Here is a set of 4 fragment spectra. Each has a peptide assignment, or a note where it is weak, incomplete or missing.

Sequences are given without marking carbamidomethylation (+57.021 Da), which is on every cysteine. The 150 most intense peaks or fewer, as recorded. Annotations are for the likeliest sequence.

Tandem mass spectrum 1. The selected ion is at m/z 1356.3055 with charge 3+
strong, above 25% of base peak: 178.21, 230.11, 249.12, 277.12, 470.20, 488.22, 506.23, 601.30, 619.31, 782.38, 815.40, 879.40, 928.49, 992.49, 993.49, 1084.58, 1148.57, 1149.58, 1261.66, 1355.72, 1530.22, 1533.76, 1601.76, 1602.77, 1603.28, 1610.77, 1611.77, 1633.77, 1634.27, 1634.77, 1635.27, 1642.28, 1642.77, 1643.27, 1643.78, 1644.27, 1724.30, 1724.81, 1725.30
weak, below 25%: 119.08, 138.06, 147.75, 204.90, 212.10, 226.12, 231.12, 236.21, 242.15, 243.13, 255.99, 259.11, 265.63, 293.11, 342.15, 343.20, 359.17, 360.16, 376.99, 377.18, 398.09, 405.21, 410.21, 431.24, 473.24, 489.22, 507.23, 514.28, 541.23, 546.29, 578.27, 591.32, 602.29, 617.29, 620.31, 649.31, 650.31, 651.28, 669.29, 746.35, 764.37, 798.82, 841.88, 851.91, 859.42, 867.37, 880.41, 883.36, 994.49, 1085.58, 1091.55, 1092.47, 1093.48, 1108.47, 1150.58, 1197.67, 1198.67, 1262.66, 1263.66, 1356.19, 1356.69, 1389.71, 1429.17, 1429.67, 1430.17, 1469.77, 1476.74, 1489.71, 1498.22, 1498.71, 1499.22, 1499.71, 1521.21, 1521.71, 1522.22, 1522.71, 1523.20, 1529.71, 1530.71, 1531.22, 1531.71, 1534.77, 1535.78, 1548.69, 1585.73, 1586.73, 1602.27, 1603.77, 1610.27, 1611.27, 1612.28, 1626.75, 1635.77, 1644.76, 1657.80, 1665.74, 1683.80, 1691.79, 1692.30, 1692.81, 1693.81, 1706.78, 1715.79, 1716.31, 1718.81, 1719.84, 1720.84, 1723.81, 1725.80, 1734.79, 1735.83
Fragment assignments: -
Candidates, best first: no confident match

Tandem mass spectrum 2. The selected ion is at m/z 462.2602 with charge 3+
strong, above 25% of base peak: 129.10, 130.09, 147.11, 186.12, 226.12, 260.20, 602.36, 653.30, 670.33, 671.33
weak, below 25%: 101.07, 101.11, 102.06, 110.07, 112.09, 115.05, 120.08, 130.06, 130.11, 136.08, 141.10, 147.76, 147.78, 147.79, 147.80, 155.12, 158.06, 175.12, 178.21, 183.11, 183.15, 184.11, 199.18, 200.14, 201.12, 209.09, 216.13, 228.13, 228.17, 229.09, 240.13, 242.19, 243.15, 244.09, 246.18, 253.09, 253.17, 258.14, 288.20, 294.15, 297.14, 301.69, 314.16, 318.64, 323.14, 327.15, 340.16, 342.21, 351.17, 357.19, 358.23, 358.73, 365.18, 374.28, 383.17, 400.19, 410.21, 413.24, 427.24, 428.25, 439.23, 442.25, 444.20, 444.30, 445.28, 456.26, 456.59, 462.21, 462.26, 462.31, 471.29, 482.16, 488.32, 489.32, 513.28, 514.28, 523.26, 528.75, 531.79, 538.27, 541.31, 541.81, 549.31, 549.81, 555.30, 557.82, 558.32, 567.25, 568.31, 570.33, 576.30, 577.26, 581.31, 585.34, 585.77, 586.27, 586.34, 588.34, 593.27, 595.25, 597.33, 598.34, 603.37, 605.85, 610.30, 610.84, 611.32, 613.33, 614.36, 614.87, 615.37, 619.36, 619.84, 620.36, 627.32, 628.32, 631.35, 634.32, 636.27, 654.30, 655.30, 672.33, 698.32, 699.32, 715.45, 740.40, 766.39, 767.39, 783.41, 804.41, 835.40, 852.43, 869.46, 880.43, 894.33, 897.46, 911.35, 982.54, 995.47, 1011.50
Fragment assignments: y1-H2O at 129.10; y5 at 602.36; y1 at 147.11; y1-NH3 at 130.09; prec+++ at 462.26; y4 at 488.32; y5-NH3 at 585.34; prec-H2O+++ at 456.26; y10++ at 614.36; y9++ at 557.82; y6++ at 358.23; y2 at 246.18; RQD internal at 400.19; b6 at 783.41; NK internal at 243.15; IRQD internal at 513.28; LN-CO internal at 200.14; y3 at 374.28; y5 isotope at 603.37; y10-NH3++ at 605.85; prec-NH3+++ at 456.59; NNK internal at 357.19; NKV internal at 342.21; y10++ isotope at 614.87; y6 at 715.45; Imm-Q at 101.07; b7-NH3 at 880.43; b7 at 897.46; b10-NH3++ at 611.32; NN internal at 229.09; y9-NH3++ at 549.31; y10++ 2nd isotope at 615.37; y9++ isotope at 558.32; y6++ isotope at 358.73; a7 at 869.46; QD internal at 244.09; y4-NH3 at 471.29; y9-NH3++ isotope at 549.81; y1-H2O isotope at 130.11; LN internal at 228.13; y4 isotope at 489.32; b8 at 1011.50; y5-NH3 isotope at 586.34; y5++ at 301.69; y2-H2O at 228.17; IRQD internal isotope at 514.28; Imm-K at 101.11; Imm-R-NH3 at 112.09; b5-NH3++ at 327.15
Candidates, best first:
  [Acetyl]-N[Deamidated]IRQDLNNKVK	probable
Formula: C58H101N19O20; Share of listed intensity explained: 39%

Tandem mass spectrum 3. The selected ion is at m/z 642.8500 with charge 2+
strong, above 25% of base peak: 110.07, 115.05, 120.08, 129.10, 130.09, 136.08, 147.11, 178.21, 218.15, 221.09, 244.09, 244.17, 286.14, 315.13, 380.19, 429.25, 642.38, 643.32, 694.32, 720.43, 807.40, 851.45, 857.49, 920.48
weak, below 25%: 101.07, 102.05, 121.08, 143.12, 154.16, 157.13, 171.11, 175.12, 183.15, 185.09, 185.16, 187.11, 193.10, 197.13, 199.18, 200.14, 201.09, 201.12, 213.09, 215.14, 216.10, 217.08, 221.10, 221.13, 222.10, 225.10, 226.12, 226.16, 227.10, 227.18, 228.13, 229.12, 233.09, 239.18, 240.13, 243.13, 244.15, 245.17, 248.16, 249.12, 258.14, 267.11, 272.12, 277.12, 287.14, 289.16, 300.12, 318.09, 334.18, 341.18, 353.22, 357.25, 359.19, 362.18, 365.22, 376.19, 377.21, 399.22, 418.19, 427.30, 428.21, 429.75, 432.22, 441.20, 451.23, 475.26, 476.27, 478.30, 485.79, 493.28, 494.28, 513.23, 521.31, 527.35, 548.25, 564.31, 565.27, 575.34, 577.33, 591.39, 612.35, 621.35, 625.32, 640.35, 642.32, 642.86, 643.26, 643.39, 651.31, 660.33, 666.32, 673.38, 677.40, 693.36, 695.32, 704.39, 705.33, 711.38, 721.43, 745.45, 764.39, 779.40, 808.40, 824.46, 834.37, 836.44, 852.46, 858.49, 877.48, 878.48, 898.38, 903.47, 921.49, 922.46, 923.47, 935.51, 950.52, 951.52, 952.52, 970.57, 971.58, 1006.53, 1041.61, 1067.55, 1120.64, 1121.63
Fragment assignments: y1-H2O at 129.10; Imm-F at 120.08; y1 at 147.11; y7 at 857.49; a3 at 286.14; y2 at 218.15; Imm-H at 110.07; y7++ at 429.25; IHE internal at 380.19; y6 at 720.43; y1-NH3 at 130.09; y3 at 365.22; IHEI internal at 493.28; y7 isotope at 858.49; y8 at 970.57; y5 at 591.39; y2-NH3 at 201.12; Imm-E at 102.05; y2-H2O at 200.14; y4 at 478.30; y9 at 1041.61; y8++ at 485.79; y7++ isotope at 429.75; y8 isotope at 971.58; EAIH internal at 451.23; y6 isotope at 721.43; Imm-F isotope at 121.08; IHE-H2O internal at 362.18; IHEI internal isotope at 494.28; a3 isotope at 287.14; y9++ at 521.31
Candidates, best first:
  [Acetyl]-AEAIHEIIFAK at M+1	probable
Formula: C60H94N14O17; Share of listed intensity explained: 31%

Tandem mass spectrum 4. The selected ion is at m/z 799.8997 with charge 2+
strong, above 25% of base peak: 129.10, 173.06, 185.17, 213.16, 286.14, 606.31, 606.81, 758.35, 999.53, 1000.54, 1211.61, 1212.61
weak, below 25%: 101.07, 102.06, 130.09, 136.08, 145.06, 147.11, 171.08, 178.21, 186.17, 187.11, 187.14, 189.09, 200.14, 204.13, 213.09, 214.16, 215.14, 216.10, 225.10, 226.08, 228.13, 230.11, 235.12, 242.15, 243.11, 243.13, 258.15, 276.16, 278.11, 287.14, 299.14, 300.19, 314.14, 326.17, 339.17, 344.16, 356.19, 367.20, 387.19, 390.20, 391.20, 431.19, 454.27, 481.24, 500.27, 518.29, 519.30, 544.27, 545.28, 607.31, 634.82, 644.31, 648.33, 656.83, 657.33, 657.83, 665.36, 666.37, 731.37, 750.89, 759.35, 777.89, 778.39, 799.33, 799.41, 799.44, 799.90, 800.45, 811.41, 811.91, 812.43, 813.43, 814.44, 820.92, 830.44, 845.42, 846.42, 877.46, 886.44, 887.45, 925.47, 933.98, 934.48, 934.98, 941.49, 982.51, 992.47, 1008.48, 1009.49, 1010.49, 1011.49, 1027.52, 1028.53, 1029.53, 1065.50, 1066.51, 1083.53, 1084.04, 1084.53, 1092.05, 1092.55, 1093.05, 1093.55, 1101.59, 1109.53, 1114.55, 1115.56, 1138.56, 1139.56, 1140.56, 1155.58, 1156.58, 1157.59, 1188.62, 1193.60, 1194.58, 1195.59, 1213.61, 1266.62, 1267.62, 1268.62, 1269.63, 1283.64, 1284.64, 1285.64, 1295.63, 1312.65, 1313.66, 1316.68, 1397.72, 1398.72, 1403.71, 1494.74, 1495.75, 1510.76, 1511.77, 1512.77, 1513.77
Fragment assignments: y10 at 1211.61; y10 isotope at 1212.61; y10++ at 606.31; y10++ isotope at 606.81; y6 at 758.35; y1-H2O at 129.10; y8 isotope at 1000.54; y8 at 999.53; y2 at 204.13; y10 2nd isotope at 1213.61; y7 at 886.44; y11 isotope at 1313.66; y10-NH3 at 1194.58; PDL internal at 326.17; y11 at 1312.65; y11++ isotope at 657.33; y9 at 1114.55; y1 at 147.11; y11++ at 656.83; y3 at 367.20; y10-NH3 isotope at 1195.59; Imm-Y at 136.08; y4 at 481.24; y5 at 644.31; PDLKNY internal at 731.37; y6 isotope at 759.35; y7 isotope at 887.45; LKNY internal at 519.30; y9 isotope at 1115.56; y1-NH3 at 130.09; y8++ at 500.27; y10++ 2nd isotope at 607.31; Imm-E at 102.06; TPD internal at 314.14; PDLK internal at 454.27; y11-NH3 at 1295.63; y8-NH3 at 982.51; y10-H2O at 1193.60; y11++ 2nd isotope at 657.83; y2-NH3 at 187.11
Candidates, best first:
  [Acetyl]-EITPDLKNYNYGK at M+2	confident
Formula: C72H109N17O24; Share of listed intensity explained: 37%

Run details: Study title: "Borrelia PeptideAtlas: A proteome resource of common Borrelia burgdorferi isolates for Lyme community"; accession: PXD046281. Species of origin: Borreliella burgdorferi.